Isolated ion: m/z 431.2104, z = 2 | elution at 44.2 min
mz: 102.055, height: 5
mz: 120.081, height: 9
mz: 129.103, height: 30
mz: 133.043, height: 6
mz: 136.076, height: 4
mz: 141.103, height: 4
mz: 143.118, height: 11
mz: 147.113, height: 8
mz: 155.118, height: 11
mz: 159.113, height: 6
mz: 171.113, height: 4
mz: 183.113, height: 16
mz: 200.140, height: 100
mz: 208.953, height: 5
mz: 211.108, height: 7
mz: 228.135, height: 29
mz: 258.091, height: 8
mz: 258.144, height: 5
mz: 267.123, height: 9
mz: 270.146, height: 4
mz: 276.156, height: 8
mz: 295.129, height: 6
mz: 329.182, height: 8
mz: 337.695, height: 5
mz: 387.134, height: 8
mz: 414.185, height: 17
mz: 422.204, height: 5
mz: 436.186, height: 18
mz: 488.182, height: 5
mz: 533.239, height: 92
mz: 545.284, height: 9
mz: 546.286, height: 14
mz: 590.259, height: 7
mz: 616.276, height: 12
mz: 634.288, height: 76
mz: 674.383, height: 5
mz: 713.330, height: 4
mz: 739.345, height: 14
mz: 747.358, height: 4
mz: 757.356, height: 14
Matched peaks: 147.113 is y1, 276.156 is y2, 436.186 is y3, 533.239 is y4, 267.123 is y4²⁺, 634.288 is y5, 228.135 is b2, 329.182 is b3, 129.103 is y1-H2O, 258.144 is y2-H2O, 616.276 is y5-H2O, 211.108 is b2-NH3, 200.140 is a2, 422.204 is p-H2O²⁺, 258.091 is int. PC[Carbamidomethyl], 387.134 is int. PC[Carbamidomethyl]E, 488.182 is int. TPC[Carbamidomethyl]E, 102.055 is imm. E, 133.043 is imm. C(cam)
Proposed sequence: NLTPC[Carbamidomethyl]EK, 99%
Mods: carbamidomethylation on C5
Chemical formula: C35H60N10O13S
Explained intensity: 72%
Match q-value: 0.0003
Precursor neutral mass: 860.406 Da
Stretches of unproven order: N1-L2

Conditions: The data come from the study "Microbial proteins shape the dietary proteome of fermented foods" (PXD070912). Recorded for this sample: material: tempeh; extract: SDS lysate, S-Trap tryptic peptides. Protein cleavage by trypsin. Precursors were fragmented using HCD; instrument: Orbitrap Exploris 480.